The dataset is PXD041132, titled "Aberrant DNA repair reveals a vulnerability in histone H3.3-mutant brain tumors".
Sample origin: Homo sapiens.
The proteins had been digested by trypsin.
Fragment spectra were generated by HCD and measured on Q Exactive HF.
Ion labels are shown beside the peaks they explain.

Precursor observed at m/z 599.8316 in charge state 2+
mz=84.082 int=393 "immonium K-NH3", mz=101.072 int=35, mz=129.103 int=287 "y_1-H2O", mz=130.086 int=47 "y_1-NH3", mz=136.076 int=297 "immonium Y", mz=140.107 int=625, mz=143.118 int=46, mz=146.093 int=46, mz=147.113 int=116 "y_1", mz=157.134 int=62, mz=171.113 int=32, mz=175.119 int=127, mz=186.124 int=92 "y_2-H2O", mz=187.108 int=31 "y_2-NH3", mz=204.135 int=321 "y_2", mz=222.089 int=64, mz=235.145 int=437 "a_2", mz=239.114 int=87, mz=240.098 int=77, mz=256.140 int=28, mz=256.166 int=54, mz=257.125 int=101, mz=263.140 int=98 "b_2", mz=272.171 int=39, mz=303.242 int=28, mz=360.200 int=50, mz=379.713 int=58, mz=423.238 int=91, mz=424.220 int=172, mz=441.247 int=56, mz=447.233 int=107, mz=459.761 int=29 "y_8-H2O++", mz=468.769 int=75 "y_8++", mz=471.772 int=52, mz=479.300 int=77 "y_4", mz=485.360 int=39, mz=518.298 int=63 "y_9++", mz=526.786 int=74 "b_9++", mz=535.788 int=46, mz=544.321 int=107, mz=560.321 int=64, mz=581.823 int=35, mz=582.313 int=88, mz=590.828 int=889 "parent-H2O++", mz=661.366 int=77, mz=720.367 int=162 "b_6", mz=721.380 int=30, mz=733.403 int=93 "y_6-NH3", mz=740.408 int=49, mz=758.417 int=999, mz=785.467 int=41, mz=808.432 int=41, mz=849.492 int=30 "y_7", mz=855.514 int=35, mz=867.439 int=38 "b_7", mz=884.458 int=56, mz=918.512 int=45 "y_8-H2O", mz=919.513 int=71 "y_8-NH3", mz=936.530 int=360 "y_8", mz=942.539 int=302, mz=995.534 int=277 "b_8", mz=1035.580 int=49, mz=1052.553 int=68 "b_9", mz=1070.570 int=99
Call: YVSVRDFKGK (99%)
Mods: none
Formula: C55H87N15O15
Calculated monoisotopic mass: 1197.6506 Da
Precursor mass error: -1.6 ppm
Backbone bonds with an ion: 7 of 9
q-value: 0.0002
Protein match: Activated RNA polymerase II transcriptional coactivator p15 (SUB1, P53999)
Protein's organism: Homo sapiens
Order not shown by the fragments: V4-D6